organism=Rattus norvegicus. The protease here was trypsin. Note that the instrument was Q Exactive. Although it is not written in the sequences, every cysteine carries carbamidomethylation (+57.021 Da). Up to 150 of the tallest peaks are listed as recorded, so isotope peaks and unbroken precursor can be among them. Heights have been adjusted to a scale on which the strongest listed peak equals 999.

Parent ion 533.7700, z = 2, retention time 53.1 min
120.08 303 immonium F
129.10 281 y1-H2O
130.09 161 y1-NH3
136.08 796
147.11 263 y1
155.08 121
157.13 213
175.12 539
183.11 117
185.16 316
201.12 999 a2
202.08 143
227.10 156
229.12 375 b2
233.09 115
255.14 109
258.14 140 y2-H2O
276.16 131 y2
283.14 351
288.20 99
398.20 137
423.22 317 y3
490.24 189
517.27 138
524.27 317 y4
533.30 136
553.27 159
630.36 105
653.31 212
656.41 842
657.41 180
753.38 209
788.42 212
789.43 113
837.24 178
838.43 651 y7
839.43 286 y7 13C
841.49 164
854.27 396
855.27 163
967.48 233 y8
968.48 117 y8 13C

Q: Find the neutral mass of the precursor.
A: 1065.525 Da, which is the difference m/z − 1.00728 multiplied by 2.

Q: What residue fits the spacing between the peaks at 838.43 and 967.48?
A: The difference is 129.05, which corresponds to glutamate (E), residue mass 129.04.

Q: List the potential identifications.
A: VESNLTFEK (90%)

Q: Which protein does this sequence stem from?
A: Serpin family B member 9 (Serpinb9, A0A8I6A0T8), residues 264 to 272.